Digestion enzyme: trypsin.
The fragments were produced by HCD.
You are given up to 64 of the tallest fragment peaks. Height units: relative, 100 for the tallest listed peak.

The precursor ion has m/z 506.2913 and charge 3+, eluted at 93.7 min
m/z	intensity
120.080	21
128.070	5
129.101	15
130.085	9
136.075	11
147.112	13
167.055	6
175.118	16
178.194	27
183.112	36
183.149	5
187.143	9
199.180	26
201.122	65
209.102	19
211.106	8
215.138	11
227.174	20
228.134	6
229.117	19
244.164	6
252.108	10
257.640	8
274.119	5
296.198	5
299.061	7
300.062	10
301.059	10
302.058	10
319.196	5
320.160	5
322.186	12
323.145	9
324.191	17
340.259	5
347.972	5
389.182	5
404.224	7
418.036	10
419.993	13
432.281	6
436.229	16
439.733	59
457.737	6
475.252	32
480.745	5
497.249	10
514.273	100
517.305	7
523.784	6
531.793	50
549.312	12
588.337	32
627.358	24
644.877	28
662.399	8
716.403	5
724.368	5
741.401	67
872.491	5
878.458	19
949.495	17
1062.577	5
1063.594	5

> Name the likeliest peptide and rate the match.
#1 EVLLLAHNLPQNR, 0.99

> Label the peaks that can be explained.
514.273 → y4
741.401 → y6
201.122 → a2
439.733 → y7 2+
531.793 → y9 2+
588.337 → y10 2+
475.252 → y8 2+
644.877 → y11 2+
199.180 → int. LL-CO
627.358 → y5
227.174 → int. LL
209.102 → int. AH
878.458 → y7
229.117 → b2
324.191 → b3-H2O
949.495 → y8
175.118 → y1
436.229 → int. LAHN
322.186 → int. LAH
252.108 → int. HN
497.249 → y4-NH3
323.145 → int. AHN
211.106 → b2-H2O
257.640 → y4 2+
228.134 → int. NL
1062.577 → y9
724.368 → y6-NH3
340.259 → int. LLL
872.491 → b8-H2O

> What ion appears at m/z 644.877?
The peak at m/z 644.877 is assigned to y11 2+, which represents the last 11 residues (LLLAHNLPQNR), charge 2+.